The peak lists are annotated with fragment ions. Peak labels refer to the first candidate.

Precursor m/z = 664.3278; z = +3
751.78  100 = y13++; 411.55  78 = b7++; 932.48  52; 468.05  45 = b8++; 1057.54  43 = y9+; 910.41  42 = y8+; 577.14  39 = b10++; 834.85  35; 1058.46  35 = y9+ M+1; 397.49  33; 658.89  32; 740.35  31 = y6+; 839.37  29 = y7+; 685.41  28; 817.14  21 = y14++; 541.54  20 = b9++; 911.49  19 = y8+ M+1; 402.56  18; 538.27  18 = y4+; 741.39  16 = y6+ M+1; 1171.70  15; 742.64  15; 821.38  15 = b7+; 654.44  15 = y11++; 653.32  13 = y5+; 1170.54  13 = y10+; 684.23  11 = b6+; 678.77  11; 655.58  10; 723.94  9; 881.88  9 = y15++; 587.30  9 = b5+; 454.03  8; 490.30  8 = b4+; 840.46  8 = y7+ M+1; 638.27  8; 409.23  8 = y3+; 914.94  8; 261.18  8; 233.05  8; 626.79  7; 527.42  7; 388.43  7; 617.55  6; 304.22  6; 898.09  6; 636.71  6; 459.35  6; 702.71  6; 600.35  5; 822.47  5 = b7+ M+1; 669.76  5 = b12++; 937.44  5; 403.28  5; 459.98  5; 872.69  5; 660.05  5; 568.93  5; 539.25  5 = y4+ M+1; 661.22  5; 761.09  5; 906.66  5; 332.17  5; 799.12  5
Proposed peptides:
  KTEMPPHLFAVSDEAYR (firm, 99%)
Modifications: none
Molecular formula: C89H135N23O27S
Monoisotopic mass: 1989.9618 Da
Cleavages seen: 13 of 16
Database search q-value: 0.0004
From protein: Myosin-4 (unc-54, P02566)
Position in protein: 143-159
Species: Caenorhabditis elegans
Measured neutral mass: 1989.962 Da
Order not fixed by the main ion series: K1-T2, A15-R17

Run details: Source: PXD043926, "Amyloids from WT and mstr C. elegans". This one is from Caenorhabditis elegans. The sample: strain: N2; genotype: wild type; material: whole worms; time: young adult; extract: amyloid enrichment (water-recovered, NaCl-precipitated insoluble fraction). Proteolytic enzyme: trypsin. Fragment spectra were generated by HCD and measured on Orbitrap Fusion Lumos. Fragment m/z values are accurate only to about 0.5.